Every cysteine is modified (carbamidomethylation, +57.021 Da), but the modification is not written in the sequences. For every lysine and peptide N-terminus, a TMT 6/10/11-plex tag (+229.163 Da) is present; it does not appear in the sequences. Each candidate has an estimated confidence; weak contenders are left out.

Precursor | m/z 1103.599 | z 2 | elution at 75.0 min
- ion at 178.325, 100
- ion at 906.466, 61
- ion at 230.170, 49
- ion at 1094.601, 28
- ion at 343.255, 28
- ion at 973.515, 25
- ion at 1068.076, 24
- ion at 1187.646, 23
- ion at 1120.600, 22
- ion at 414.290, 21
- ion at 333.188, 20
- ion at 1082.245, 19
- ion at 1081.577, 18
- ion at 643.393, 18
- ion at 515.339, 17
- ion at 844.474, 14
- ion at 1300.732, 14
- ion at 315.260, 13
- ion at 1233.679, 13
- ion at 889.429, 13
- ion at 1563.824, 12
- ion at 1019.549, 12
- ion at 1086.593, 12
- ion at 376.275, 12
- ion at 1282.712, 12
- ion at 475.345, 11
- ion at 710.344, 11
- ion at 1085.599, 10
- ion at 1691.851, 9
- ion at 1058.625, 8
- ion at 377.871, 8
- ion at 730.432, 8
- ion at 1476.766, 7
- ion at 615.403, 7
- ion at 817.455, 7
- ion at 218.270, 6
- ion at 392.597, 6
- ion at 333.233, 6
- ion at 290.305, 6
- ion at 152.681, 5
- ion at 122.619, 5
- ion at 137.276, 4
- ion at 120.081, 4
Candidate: LATQSNEITIPVTFESRA (99%)
PTMs: only the fixed ones
Share of listed intensity explained: 65%
Bonds covered: 12 of 17
Source protein: Heat shock protein beta-1 (HSPB1, P04792)
Taxon: Homo sapiens
Neutral mass: 2205.183 Da
Labelled peaks:
mz,ion
333.188,y3
710.344,y6
906.466,y8
1019.549,y9
1120.600,y10
1233.679,y11
1476.766,y13
1563.824,y14
1691.851,y15
343.255,b1
414.290,b2
515.339,b3
643.393,b4
730.432,b5
844.474,b6
973.515,b7
1086.593,b8
1187.646,b9
1300.732,b10
889.429,y8-NH3
1282.712,b10-H2O
315.260,a1
615.403,a4
1094.601,p-H2O++
120.081,imm F
230.170,intact tag

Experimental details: Taxonomy: Homo sapiens. Sample conditions: material: cultured cells. Proteins were proteolysed with trypsin. Precursors were fragmented using HCD; instrument: Orbitrap Fusion Lumos.